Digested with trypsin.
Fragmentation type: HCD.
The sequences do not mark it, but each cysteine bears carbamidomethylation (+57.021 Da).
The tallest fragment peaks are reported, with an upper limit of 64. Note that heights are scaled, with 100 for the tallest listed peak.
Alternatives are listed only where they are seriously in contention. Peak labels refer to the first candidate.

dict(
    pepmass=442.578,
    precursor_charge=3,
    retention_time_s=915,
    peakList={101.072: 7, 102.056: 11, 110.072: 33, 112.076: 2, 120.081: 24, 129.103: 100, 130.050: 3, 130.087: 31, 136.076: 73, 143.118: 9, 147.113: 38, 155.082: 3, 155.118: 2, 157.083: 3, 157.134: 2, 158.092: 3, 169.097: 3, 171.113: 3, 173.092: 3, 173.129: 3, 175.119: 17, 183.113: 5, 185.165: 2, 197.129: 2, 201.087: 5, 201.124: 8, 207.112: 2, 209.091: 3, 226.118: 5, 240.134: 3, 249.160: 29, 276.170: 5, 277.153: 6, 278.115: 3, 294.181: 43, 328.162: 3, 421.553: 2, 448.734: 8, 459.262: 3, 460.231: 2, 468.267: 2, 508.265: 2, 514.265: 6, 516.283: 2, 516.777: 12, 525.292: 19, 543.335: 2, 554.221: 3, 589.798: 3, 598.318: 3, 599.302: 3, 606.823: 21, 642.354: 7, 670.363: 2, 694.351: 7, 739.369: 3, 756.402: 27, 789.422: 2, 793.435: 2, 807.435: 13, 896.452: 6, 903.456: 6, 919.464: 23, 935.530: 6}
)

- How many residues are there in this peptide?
  10 residues.

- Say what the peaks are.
  147.113 [y1+], 294.181 [y2+], 694.351 [y5+], 807.435 [y6+], 935.530 [y7+], 468.267 [y7++], 525.292 [y8++], 606.823 [y9++], 277.153 [b2+], 459.262 [b7++], 516.777 [b8++], 129.103 [y1-H2O+], 130.087 [y1-NH3+], 276.170 [y2-H2O+], 789.422 [y6-H2O+], 516.283 [y8-H2O++], 508.265 [b8-NH3++], 249.160 [a2+], 278.115 [int YN], 514.265 [int IRED], 102.056 [immonium E], 120.081 [immonium F], 136.076 [immonium Y]

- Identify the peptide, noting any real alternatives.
  LYNKIREDFK
Probability correct: 99%
Other contenders: none found

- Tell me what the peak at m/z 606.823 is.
  The ion observed at m/z 606.823 is y9++. It represents the last 9 residues (YNKIREDFK), charge 2+.

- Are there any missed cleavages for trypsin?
  Count: 2. Location: after K4 and R6.

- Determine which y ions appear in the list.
  y1, y2, y5, y6, y7, y8 and y9.

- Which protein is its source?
  Interferon-induced GTP-binding protein Mx2 (MX2, P20592), residues 450 to 459.